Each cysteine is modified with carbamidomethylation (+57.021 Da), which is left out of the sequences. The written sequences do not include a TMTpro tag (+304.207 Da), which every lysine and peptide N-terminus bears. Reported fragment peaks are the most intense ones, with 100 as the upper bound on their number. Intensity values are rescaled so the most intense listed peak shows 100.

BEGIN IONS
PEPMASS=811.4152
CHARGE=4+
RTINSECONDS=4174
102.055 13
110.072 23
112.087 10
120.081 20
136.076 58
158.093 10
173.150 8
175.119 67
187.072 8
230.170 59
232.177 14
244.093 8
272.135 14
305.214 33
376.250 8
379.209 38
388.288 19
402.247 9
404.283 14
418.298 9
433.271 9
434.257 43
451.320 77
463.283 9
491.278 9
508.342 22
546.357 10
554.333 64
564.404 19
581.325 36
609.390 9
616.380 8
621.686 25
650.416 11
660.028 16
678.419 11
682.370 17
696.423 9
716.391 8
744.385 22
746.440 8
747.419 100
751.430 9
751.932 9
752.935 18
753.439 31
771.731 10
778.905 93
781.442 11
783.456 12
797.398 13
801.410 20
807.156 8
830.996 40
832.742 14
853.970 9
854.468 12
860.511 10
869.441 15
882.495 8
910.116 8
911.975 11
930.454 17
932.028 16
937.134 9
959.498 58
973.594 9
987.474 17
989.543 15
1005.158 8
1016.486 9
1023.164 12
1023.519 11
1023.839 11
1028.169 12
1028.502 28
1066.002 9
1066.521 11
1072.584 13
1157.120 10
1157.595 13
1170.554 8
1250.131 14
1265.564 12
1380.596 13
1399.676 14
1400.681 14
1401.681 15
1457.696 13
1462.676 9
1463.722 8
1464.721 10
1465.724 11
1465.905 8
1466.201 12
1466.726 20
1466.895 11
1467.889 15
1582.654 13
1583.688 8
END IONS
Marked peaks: 175.119 is y1 +R, 402.247 is y3 +IN, 616.380 is y5 +TI, 747.419 is y6 +M, 959.498 is y8 +PD, 1072.584 is y9 +I, 830.996 is y11++ +KR, 554.333 is y11+++, 932.028 is y13++ +SD, 621.686 is y13+++, 989.543 is y14++ +D, 660.028 is y14+++, 771.731 is y17+++ +GYD, 1250.131 is y19++ +GE, 937.134 is y21+++ +FY, 434.257 is b1 +E, 581.325 is b2 +F, 744.385 is b3 +Y, 801.410 is b4 +G, 930.454 is b5 +E, 987.474 is b6 +G, 1265.564 is b8 +YD, 1380.596 is b9 +D, 1582.654 is b11 +SD, 832.742 is b16+++, 910.116 is b18+++ +MT, 1023.519 is b21+++ +IIN, 158.093 is y1-NH3, 272.135 is y2-NH3, 716.391 is a3, 807.156 is precursor-NH3++++, 187.072 is int. GE, 244.093 is int. GEG, 102.055 is immonium E, 112.087 is immonium R-NH3, 120.081 is immonium F, 136.076 is immonium Y, 305.214 is cleaved tag
Peptide: EFYGEGYDDSDKRIPDMTIINR (secure)
Modified residues: only the fixed ones; Formula: C130[13C]14H222N32[15N]4O46S; Calculated monoisotopic mass: 3241.6211 Da; Mass error: +3.3 ppm; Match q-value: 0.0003; Stretches of unproven order: Y7-D8, S10-D11, K12-R13, P15-D16, I20-N21

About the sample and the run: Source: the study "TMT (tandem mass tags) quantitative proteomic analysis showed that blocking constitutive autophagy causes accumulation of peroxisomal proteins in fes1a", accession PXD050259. Species: Arabidopsis thaliana. Experimental condition: material: seedlings; medium: MS solid medium. Enzyme used for proteolysis: trypsin. How were the spectra acquired? On Q Exactive HF, using HCD.